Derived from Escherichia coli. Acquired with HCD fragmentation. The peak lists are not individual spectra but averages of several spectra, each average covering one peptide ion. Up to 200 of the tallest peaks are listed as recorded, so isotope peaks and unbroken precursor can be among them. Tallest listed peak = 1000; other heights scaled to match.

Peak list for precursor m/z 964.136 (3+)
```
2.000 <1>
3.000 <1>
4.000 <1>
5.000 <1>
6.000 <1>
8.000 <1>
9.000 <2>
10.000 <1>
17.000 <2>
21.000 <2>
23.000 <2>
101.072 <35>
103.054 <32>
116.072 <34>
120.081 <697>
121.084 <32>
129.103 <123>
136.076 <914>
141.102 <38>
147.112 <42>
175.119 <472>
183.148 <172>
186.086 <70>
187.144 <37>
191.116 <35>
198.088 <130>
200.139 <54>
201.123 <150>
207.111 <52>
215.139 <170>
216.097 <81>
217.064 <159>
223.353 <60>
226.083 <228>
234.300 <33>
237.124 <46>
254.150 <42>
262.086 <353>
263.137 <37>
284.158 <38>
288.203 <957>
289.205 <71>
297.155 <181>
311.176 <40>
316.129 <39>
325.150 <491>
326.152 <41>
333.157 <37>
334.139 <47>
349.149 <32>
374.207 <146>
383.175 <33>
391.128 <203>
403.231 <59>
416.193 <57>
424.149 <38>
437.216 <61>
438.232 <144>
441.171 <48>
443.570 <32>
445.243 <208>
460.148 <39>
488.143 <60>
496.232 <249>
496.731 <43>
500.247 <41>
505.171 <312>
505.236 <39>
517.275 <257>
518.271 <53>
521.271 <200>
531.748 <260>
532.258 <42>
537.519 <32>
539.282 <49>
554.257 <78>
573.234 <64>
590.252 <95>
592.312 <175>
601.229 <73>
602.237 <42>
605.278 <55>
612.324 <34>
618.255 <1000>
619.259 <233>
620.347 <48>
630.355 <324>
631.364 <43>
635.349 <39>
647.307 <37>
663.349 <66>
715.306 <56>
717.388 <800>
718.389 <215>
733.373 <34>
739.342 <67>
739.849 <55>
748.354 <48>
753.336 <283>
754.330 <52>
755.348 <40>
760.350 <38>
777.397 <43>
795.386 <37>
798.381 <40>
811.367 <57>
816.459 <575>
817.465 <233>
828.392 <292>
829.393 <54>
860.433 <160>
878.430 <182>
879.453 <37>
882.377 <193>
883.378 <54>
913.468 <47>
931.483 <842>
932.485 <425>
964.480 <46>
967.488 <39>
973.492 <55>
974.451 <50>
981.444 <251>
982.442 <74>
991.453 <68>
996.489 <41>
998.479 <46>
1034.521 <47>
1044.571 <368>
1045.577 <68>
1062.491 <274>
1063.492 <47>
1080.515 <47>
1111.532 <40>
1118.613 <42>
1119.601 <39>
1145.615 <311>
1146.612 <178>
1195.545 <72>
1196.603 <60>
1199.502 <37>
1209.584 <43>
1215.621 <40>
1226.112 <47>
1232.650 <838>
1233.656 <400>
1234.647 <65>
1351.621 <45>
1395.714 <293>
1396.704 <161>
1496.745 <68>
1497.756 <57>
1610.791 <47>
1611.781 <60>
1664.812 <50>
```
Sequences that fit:
1. M(ox)NENLPLYAFANTYSTLDVSLNDLR 99%
Calculated monoisotopic mass: 2889.3855 Da
Intensity explained: 70%
Bonds covered: 22 of 24
Source protein: Inducible lysine decarboxylase (cadA, P0A9H3)
Location: 73-97
Species: Escherichia coli
Order taken from the database: M1-N2, F10-A11
Peak annotations: 618.26 b5, 288.20 y2, 136.08 imm Y, 931.48 y8, 1232.65 y11, 717.39 y6, 120.08 imm F, 816.46 y7, 175.12 y1, 932.49 y8 iso1, 1233.66 y11 iso1, 1044.57 y9, 262.09 b2, 630.36 y5, 505.17 b4, 1145.62 y10, 1395.71 y12, 828.39 b7, 1062.49 b9, 517.28 y4, 619.26 b5 iso1, 817.47 y7 iso1, 718.39 y6 iso1, 445.24 internal-PLYA, 391.13 b3, 1146.61 y10 iso1, 592.31 internal-PLYAF, 215.14 internal-TL, 1396.70 y12 iso1, 201.12 internal-SL, 374.21 internal-PLY, 198.09 b2-64, 590.25 a5, 216.10 internal-NT, 554.26 b5-64, 601.23 b5-17, 289.21 y2 iso1, 186.09 internal-AN, 991.45 b8, 1045.58 y9 iso1, 1496.75 y13, 663.35 internal-PLYAFA, 1234.65 y11 iso2, 488.14 b4-17, 1611.78 y14 iso1, 403.23 y3, 1497.76 y13 iso1, 811.37 b7-17, 715.31 b6, 829.39 b7 iso1, 518.27 y4 iso1, 1664.81 y15-17, 441.17 b4-64, 1610.79 y14, 1063.49 b9 iso1, 913.47 y8-18, 631.36 y5 iso1, 602.24 b5-17 iso1, 500.25 y4-17, 1215.62 y11-17, 333.16 internal-FAN, 187.14 internal-TL-28, 121.08 imm F iso1